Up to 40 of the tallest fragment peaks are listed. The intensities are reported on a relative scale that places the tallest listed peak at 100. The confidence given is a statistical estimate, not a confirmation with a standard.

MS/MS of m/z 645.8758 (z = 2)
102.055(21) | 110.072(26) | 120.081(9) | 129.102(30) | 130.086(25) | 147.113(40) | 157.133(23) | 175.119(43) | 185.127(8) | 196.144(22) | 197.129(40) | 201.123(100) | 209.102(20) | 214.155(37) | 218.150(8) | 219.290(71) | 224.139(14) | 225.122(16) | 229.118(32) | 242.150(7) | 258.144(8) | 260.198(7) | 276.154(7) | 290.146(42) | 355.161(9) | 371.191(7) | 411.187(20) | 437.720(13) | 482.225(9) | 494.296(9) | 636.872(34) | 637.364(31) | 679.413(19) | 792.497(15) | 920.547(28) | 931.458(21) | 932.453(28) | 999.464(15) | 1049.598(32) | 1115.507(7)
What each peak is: 147.113 y1, 214.155 a2, 636.872 prec-18^2, 1049.598 y9, 637.364 prec-17^2, 129.102 y1-18, 920.547 y8, 130.086 y1-17, 102.055 imm E, 411.187 b4-17, 679.413 y5, 225.122 b2-17, 792.497 y6, 224.139 b2-18, 482.225 b5-17, 494.296 y4, 120.081 imm F, 260.198 y2, 242.150 b2, 371.191 b3
Hits:
  QLEGALK(cam)SFLK | very likely, 90%
Mods: carbamidomethylation on K7
Monoisotopic mass: 1289.7343 Da
Mass error: +2.1 ppm
Matched intensity: 43%
Backbone bonds with an ion: 7 of 10
Neutral mass: 1289.737 Da

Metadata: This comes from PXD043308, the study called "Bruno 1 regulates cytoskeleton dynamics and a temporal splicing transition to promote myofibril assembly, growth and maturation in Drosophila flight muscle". Species: Drosophila melanogaster. Proteins were subjected to digestion with trypsin. MS2 spectra: HCD, acquired on Q Exactive HF.